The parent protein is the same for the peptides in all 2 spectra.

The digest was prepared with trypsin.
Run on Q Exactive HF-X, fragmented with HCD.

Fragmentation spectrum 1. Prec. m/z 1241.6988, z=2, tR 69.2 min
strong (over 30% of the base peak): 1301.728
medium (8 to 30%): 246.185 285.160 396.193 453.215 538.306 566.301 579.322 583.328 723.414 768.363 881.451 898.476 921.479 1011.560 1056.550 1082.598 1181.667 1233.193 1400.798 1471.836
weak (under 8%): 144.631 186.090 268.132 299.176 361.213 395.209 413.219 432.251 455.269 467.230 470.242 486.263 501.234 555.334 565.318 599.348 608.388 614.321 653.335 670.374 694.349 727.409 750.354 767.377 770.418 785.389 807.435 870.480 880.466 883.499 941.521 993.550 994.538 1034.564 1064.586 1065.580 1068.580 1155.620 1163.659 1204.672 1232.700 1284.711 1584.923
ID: QGVQGISDLIAVPGLINLDFADVK (high, 99%)
Peak assignments: 1301.728: y12 | 453.215: b5-NH3 | 566.301: b6-NH3 | 1471.836: y14 | 1400.798: y13 | 898.476: b9 | 285.160: b3 | 1082.598: b11 | 579.322: y5 | 583.328: b6 | 881.451: b9-NH3 | 768.363: b8-NH3 | 921.479: y8 | 1011.560: b10 | 1181.667: b12 | 246.185: y2 | 396.193: b4-NH3 | 1233.193: p-NH3 2+ | 1584.923: y15 | 1163.659: b12-H2O | 785.389: b8 | 694.349: y6 | 994.538: b10-NH3 | 413.219: b4 | 880.466: b9-H2O | 555.334: a6 | 1065.580: b11-NH3 | 993.550: b10-H2O | 767.377: b8-H2O | 1034.564: y9 | 1232.700: p-H2O 2+ | 1064.586: b11-H2O | 870.480: a9 | 470.242: b5 | 395.209: b4-H2O | 653.335: b7-NH3 | 299.176: int. QGI | 186.090: b2 | 608.388: int. PGLINL | 268.132: b3-NH3 | 807.435: y7 | 432.251: y4 | 361.213: y3 | 1204.672: y11 | 727.409: y14-H2O 2+ | 565.318: b6-H2O | 1284.711: y12-NH3

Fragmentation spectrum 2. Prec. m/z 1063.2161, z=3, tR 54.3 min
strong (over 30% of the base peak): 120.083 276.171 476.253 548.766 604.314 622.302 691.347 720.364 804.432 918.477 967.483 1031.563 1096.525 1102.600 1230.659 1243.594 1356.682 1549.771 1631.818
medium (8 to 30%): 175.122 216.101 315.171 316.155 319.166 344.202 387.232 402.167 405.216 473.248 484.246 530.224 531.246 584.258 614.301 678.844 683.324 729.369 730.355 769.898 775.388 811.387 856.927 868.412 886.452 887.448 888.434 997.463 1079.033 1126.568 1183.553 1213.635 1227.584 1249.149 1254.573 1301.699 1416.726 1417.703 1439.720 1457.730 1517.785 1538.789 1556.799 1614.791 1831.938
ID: M[Oxidation]IEHGVQGVEFITVNTDAQALNLSQAETR (fairly high, 90%)
Peak assignments: 918.477: y8 | 691.347: y6 | 1102.600: y10 | 1031.563: y9 | 1096.525: b10 | 1356.682: b12 | 548.766: b10 2+ | 476.253: y4 | 276.171: y2 | 804.432: y7 | 720.364: b13-H2O 2+ | 120.083: immonium F | 1243.594: b11 | 1230.659: y11 | 967.483: b9 | 604.314: y5 | 1631.818: y15 | 622.302: b11 2+ | 405.216: y3 | 729.369: b13 2+ | 1301.699: y12 | 1416.726: y13 | 1556.799: b14 | 811.387: b7 | 683.324: b6 | 175.122: y1 | 1079.033: b20 2+ | 216.101: int. NT | 868.412: b8 | 484.246: b9 2+ | 1439.720: b13-H2O | 769.898: b14-H2O 2+ | 315.171: int. TVN | 886.452: b16 2+ | 1457.730: b13 | 1517.785: y14 | 1614.791: y15-NH3 | 584.258: b5 | 402.167: int. NTDA | 1538.789: b14-H2O | 1126.568: b21-H2O 2+ | 678.844: b12 2+ | 1831.938: y17 | 1213.635: y11-NH3 | 1249.149: b23 2+

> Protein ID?
Cell division protein FtsZ (ftsZ, A0A1D2K4K9, Brochothrix thermosphacta).

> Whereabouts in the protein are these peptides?
MIEHGVQGVEFITVNTDAQALNLSQAETR (30-58), QGVQGISDLIAVPGLINLDFADVK (192-215).

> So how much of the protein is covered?
14% (53 of 376 residues).